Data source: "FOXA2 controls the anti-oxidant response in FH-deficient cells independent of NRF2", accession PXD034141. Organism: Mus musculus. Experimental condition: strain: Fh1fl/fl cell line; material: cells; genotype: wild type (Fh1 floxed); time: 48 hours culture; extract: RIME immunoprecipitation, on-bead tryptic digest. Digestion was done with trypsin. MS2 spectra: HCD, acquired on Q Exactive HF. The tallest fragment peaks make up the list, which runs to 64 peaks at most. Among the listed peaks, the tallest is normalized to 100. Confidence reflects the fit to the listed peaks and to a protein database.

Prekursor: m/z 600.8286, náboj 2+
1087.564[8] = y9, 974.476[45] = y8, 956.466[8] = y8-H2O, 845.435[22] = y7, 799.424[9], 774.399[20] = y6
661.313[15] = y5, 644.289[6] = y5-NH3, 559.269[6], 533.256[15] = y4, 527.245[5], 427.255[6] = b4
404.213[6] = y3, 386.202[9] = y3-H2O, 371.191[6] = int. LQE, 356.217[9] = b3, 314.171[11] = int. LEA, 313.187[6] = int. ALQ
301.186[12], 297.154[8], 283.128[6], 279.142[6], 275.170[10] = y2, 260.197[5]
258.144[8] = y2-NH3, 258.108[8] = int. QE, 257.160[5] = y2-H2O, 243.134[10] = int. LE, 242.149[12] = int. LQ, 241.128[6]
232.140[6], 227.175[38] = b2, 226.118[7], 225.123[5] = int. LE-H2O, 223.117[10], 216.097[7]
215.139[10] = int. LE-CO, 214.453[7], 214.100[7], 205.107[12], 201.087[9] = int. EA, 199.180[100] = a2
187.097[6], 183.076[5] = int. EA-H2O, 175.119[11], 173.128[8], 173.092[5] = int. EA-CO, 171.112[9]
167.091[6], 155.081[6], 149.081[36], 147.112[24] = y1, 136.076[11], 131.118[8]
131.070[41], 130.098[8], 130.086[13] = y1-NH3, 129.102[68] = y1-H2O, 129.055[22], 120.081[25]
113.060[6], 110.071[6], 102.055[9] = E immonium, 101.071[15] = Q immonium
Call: LLEALQEEQK
P(correct): 99%
Molecular formula: C52H89N13O19 | Precursor mass error: +2.4 ppm | Share of listed intensity explained: 62% | Backbone bonds with an ion: 9 of 9 | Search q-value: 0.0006 | From protein: Centrosomal protein of 63 kDa (Cep63, Q3UPP8) | Precursor neutral mass: 1199.643 Da | Residues whose order the peaks leave open: none